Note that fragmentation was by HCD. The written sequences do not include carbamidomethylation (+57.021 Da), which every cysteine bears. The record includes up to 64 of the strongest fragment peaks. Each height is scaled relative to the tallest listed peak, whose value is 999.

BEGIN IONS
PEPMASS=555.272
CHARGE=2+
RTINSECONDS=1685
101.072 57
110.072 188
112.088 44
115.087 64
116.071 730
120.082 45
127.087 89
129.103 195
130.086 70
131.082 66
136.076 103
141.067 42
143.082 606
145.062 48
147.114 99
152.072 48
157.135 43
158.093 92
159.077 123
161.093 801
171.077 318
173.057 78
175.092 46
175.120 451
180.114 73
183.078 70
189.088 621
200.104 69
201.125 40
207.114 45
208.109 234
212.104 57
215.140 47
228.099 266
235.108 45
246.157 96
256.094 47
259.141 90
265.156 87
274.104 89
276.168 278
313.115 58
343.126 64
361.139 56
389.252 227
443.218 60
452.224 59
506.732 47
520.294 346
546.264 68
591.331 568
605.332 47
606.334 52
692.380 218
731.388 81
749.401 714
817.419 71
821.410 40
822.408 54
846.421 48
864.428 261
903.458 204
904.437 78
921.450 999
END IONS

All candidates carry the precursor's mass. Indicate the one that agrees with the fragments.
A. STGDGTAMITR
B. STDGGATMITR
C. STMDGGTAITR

Option A: STGDGTAMITR.

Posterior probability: 0.99
Labelled peaks: imm(R-NH3) at 112.09; int. TG-CO at 131.08; int. TG-H2O at 141.07; int. GD-CO at 145.06; y1-NH3 at 158.09; int. TG at 159.08; a2 at 161.09; b2-H2O at 171.08; int. GD at 173.06; y1 at 175.12; b2 at 189.09; int. IT at 215.14; b3-H2O at 228.10; int. TGD-H2O at 256.09; y2-NH3 at 259.14; int. TGD at 274.10; y2 at 276.17; b4-H2O at 343.13; b4 at 361.14; y3 at 389.25; y9-H2O²⁺ at 452.22; y4 at 520.29; precursor-H2O²⁺ at 546.26; y5 at 591.33; y6 at 692.38; y7-H2O at 731.39; y7 at 749.40; y8-H2O at 846.42; y8 at 864.43; y9 at 921.45